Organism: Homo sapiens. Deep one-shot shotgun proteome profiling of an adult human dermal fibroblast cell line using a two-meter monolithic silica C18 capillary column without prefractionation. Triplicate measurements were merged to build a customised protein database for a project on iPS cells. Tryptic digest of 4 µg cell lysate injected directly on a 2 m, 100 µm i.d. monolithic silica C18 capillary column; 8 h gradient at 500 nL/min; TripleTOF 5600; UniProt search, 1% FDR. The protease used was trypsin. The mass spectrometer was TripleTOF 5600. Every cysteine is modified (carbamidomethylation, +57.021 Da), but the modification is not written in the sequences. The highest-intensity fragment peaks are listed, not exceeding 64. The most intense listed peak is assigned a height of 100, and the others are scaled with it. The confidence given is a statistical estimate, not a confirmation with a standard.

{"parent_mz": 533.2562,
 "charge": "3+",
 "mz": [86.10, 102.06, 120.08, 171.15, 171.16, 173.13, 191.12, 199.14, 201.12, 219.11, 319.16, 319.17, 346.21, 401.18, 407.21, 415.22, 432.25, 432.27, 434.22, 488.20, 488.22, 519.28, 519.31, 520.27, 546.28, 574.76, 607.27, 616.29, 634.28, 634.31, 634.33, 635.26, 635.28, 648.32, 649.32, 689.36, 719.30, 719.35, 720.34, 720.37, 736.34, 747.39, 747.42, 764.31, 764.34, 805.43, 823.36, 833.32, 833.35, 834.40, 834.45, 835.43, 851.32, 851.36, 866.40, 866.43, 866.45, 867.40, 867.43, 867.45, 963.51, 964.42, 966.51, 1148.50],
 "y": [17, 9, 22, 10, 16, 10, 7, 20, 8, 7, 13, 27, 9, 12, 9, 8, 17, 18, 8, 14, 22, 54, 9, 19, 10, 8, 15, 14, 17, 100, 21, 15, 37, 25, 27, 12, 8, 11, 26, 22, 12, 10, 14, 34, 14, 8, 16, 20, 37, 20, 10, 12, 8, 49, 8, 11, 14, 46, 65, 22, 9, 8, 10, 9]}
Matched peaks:
86.10  imm L/I
102.06  imm E
120.08  imm F
319.17  y3
401.18  b3
432.25  y4
488.20  b4
634.31  y6
635.28  b5
747.39  y7
764.31  b6
823.36  a7
833.35  b7-H2O
834.45  y8
851.36  b7
964.42  b8
1148.50  b10-H2O
Putative IDs:
  REDSFESLDSLGSR 0.90
Elemental formula: C65H104N20O27
Calculated mass: 1596.7380 Da
Backbone bonds with an ion: 8 of 13
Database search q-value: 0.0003
Protein's organism: Homo sapiens
Neutral mass: 1596.747 Da